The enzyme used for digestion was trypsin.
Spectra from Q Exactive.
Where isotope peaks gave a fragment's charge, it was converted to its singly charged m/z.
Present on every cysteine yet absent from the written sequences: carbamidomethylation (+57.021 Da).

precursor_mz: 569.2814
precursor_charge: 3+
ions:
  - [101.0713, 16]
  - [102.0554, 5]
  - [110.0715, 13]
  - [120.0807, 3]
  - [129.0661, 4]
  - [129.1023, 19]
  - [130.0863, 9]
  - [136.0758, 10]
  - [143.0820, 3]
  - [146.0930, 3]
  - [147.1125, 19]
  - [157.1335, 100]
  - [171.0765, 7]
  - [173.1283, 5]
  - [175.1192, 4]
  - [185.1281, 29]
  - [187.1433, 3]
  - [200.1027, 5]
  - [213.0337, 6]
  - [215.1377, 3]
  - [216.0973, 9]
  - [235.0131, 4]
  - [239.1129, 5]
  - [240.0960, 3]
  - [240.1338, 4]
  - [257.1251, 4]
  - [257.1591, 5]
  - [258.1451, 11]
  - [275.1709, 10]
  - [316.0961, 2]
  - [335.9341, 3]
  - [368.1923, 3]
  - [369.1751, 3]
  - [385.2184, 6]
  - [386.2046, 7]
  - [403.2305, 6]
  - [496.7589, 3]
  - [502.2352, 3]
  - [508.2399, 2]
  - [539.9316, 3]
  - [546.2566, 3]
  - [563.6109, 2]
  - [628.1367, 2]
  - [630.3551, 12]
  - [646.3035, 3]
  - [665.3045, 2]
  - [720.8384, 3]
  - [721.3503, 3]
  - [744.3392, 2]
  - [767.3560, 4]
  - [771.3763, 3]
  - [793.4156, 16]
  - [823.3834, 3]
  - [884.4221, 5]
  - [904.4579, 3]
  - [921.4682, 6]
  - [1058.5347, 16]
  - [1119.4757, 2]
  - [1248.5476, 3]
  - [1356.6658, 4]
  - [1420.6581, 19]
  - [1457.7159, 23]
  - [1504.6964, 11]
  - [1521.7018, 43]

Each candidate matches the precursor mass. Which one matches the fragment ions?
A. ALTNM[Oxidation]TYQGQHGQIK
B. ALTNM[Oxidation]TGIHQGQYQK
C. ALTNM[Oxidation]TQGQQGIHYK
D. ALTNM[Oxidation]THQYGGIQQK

ALTNM[Oxidation]THQYGGIQQK (D).

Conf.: confident
Peak annotations: 147.1125 = y1, 275.1709 = y2, 403.2305 = y3, 630.3551 = y6, 793.4156 = y7, 921.4682 = y8, 1058.5347 = y9, 1420.6581 = y12, 1521.7018 = y13, 185.1281 = b2, 129.1023 = y1-H2O, 130.0863 = y1-NH3, 257.1591 = y2-H2O, 258.1451 = y2-NH3, 385.2184 = y3-H2O, 386.2046 = y3-NH3, 904.4579 = y8-NH3, 1356.6658 = y12-CH4SO, 1457.7159 = y13-CH4SO, 157.1335 = a2, 563.6109 = parent-NH3+++, 187.1433 = int(LT-CO), 215.1377 = int(LT), 216.0973 = int(TN), 239.1129 = int(TH), 257.1251 = int(QQ), 101.0713 = Q immonium, 110.0715 = H immonium, 136.0758 = Y immonium